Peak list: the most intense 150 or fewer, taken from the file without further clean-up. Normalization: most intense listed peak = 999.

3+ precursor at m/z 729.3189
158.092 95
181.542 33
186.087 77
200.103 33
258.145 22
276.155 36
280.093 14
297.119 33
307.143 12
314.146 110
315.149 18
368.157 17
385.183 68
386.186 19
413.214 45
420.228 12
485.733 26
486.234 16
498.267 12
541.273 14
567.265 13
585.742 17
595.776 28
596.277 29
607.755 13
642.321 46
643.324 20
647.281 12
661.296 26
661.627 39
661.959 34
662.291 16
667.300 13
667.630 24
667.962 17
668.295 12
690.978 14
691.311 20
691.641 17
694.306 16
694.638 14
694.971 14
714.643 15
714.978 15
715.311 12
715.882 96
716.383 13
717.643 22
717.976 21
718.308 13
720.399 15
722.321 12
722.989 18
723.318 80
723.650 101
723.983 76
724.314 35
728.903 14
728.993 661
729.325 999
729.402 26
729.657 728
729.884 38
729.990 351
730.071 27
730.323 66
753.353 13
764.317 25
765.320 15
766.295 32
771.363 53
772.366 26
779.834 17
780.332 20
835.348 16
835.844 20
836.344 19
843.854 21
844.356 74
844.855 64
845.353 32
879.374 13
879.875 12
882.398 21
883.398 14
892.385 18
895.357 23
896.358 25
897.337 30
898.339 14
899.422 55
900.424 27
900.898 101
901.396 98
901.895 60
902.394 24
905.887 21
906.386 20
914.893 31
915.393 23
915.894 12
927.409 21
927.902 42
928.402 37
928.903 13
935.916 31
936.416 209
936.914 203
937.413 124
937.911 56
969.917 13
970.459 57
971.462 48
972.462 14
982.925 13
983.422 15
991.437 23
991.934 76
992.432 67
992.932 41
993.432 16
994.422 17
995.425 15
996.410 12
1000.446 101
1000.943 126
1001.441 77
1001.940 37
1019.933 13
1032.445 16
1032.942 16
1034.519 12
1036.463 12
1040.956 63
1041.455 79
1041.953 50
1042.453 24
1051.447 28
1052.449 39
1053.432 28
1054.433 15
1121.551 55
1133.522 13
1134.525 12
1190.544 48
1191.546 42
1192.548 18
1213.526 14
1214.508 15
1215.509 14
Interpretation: NAQAIEDMVGYAQETQHEK, carrying an aluminium ion in place of three protons (+23.958 Da) at an undetermined site
Certainty: probable
Protein: 26S proteasome non-ATPase regulatory subunit 1 (PSMD1, Q99460)
Location: 525-543
Ions assigned: a2 = 158.09 | b2 = 186.09 | int. AQ = 200.10 | y2-H2O = 258.15 | y2 = 276.16 | b3-NH3 = 297.12 | b3 = 314.15 | b3 M+1 = 315.15 | b4-NH3 = 368.16 | b4 = 385.18 | b4 M+1 = 386.19 | y3 = 413.21 | y8²⁺ = 485.73 | y8²⁺ M+1 = 486.23 | b5 = 498.27 | y4 = 541.27 | y9²⁺ = 567.27 | y10²⁺ = 595.78 | y10²⁺ M+1 = 596.28 | y5 = 642.32 | y5 M+1 = 643.32 | precursor-H2O³⁺ = 723.32 | precursor-H2O³⁺ M+1 = 723.65 | precursor-H2O³⁺ M+2 = 723.98 | precursor-H2O³⁺ M+3 = 724.31 | y6-H2O = 753.35 | b7 = 766.30 | y6 = 771.36 | y6 M+1 = 772.37 | y14-H2O²⁺ = 835.84 | y14-H2O²⁺ M+1 = 836.34 | y7-NH3 = 882.40 | y7-NH3 M+1 = 883.40 | y15-H2O²⁺ = 892.39 | b8 = 897.34 | b8 M+1 = 898.34 | y7 = 899.42 | y7 M+1 = 900.42 | y16-H2O²⁺ = 927.90 | y16-H2O²⁺ M+1 = 928.40 | y16-H2O²⁺ M+2 = 928.90 | y8 = 970.46 | y8 M+1 = 971.46 | y8 M+2 = 972.46 | y17-H2O²⁺ = 991.93 | y17-H2O²⁺ M+1 = 992.43 | y17-H2O²⁺ M+2 = 992.93 | y17-H2O²⁺ M+3 = 993.43 | b9 = 996.41 | b10 = 1053.43 | b10 M+1 = 1054.43 | y9 = 1133.52 | y9 M+1 = 1134.53 | y10 = 1190.54 | y10 M+1 = 1191.55 | y10 M+2 = 1192.55

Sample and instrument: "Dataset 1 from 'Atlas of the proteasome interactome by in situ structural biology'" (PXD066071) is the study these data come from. Organism of origin: Homo sapiens. Experimental condition: treatment: in situ SDA crosslinking with UV; fraction: SEC fraction 8. Proteins were cut into peptides with trypsin. Spectra from Orbitrap Eclipse.